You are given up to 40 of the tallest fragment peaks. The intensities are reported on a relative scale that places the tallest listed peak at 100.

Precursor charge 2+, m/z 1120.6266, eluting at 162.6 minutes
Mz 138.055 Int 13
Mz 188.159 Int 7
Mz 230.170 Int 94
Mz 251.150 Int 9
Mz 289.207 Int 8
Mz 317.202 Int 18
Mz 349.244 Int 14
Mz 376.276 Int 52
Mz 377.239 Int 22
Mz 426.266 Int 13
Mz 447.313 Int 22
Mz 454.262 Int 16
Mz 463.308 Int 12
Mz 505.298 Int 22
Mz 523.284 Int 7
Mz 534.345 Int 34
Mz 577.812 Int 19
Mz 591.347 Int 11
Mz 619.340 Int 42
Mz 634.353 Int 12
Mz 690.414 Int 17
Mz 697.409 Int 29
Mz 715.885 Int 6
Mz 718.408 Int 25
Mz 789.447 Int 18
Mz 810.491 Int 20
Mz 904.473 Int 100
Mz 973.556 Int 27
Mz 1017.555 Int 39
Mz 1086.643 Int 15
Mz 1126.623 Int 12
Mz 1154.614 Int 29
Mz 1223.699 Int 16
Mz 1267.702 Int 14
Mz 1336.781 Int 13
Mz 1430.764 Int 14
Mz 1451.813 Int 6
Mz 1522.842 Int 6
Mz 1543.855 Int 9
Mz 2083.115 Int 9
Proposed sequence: [+229.1629]-FQNVADLHLYLYSAK[+229.1629] [firm]
Molecular formula: C100[13C]8H164N22[15N]2O27 | Theoretical neutral mass: 2239.2407 Da | Intensity explained: 88% | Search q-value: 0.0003 | Protein match: Glycine--tRNA ligase (GARS1, P41250) | Measured neutral mass: 2239.239 Da | Order not fixed by the main ion series: none
Identified fragments:
mz,ion
376.276,y1 +K[+229.1629]
447.313,y2 +A
534.345,y3 +S
697.409,y4 +Y
810.491,y5 +L
973.556,y6 +Y
1086.643,y7 +L
1223.699,y8 +H
1336.781,y9 +L
1451.813,y10 +D
1522.842,y11 +A
377.239,b1 +[+229.1629]-F
505.298,b2 +Q
619.340,b3 +N
718.408,b4 +V
789.447,b5 +A
904.473,b6 +D
1017.555,b7 +L
1154.614,b8 +H
577.812,b8++
1267.702,b9 +L
634.353,b9++
1430.764,b10 +Y
715.885,b10++
1543.855,b11 +L
349.244,a1
591.347,a3
690.414,a4
1126.623,a8
251.150,LH internal
230.170,intact tag

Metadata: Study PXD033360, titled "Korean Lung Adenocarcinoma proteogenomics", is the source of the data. The origin of the sample is Homo sapiens. Sample details: material: lung tissue; clinical group: never-smoker lung adenocarcinoma without EGFR or ALK alteration; extract: tryptic peptides, high-pH reversed-phase fraction, global proteome; fraction: 22. Protease used: trypsin. The instrument in this experiment was Q Exactive; ions were fragmented by HCD.